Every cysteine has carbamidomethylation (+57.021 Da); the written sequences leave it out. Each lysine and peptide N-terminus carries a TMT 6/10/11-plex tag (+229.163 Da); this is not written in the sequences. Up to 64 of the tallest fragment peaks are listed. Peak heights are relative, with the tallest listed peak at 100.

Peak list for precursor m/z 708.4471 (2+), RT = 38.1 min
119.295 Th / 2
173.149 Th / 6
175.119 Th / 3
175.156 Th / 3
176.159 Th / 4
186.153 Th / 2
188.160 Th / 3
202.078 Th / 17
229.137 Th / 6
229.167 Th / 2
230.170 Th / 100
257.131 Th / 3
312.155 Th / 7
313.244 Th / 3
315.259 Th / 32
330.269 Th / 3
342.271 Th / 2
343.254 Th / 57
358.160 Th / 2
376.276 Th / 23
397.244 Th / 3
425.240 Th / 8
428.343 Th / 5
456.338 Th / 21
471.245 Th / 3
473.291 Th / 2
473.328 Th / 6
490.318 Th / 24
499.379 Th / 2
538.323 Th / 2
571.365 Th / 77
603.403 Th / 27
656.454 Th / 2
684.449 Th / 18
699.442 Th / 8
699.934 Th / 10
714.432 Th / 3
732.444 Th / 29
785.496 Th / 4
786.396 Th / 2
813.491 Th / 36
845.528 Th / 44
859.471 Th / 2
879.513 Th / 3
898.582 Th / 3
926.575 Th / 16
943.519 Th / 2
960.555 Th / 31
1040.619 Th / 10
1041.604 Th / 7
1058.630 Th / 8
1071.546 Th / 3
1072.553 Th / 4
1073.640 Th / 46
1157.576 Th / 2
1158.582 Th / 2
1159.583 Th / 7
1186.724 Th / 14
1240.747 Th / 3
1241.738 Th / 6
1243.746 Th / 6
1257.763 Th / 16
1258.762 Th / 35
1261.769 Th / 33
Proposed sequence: IIDIELNK
How sure: weak
Competing matches: IIDLELNK, weak
Explained peaks (top candidate):
376.276	y1
490.318	y2
603.403	y3
732.444	y4
845.528	y5
960.555	y6
1073.640	y7
343.254	b1
456.338	b2
571.365	b3
684.449	b4
813.491	b5
926.575	b6
1040.619	b7
473.291	y2-NH3
714.432	y4-H2O
315.259	a1
428.343	a2
656.454	a4
785.496	a5
898.582	a6
699.442	parent-H2O²⁺
699.934	parent-NH3²⁺
358.160	internal-DIE
471.245	internal-IDIE
230.170	cleaved tag

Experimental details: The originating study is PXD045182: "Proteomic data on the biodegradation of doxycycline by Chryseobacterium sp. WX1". The sample under study is from Chryseobacterium sp. P567. The sample: strain: WX1; material: cells; time: 24 h; medium: doxycycline degradation medium. Digestion was done with trypsin. MS/MS on Orbitrap Exploris 480, fragmentation by HCD.